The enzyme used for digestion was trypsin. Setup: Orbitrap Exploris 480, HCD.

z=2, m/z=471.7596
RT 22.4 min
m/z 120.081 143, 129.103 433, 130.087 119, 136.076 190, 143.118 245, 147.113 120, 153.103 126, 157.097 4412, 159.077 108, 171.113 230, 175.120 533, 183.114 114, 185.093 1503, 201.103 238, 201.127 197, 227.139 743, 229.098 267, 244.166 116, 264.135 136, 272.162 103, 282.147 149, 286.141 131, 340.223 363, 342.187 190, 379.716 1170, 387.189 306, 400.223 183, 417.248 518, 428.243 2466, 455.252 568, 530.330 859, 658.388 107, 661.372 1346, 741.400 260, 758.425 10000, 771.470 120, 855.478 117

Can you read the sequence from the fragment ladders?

The precursor appears at m/z 471.7596 with charge 2+; its neutral mass is 941.505 Da.

The y ladder begins at 19.018 (water plus a proton) and is read from the C-terminus:
y1 175.120: +156.102 = R
y3 417.248: +242.128 = a gap (could be E + L/I, or K + N, in either order)
y4 530.330: +113.082 = L/I
y5 661.372: +131.042 = M
y6 758.425: +97.053 = P
y7 855.478: +97.053 = P
The whole peptide (MH+) lies 87.03 above the last y ion, matching S

b series, N-terminal end first, starting from the mass of a proton (1.007):
b2 185.093: +184.086 = a gap (could be P + S, in either order)
b3 282.147: +97.054 = P

Partial sequence: SPPML[242.128]R. Leu and Ile weigh the same, so both are written L.

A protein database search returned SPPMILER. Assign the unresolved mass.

- LE: calculated 242.127, observed 242.128
Whole peptide: calculated 941.500 Da, measured 941.505.

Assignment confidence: secure, 99%
Peak identities: y6 at 758.425 | a2 at 157.097 | y7++ at 428.243 | b2 at 185.093 | y5 at 661.372 | y6++ at 379.716 | y4 at 530.330 | y1 at 175.120 | y3 at 417.248 | y6-NH3 at 741.400 | internal PMI at 342.187 | y3-NH3 at 400.223 | b3 at 282.147 | b3-H2O at 264.135 | y7 at 855.478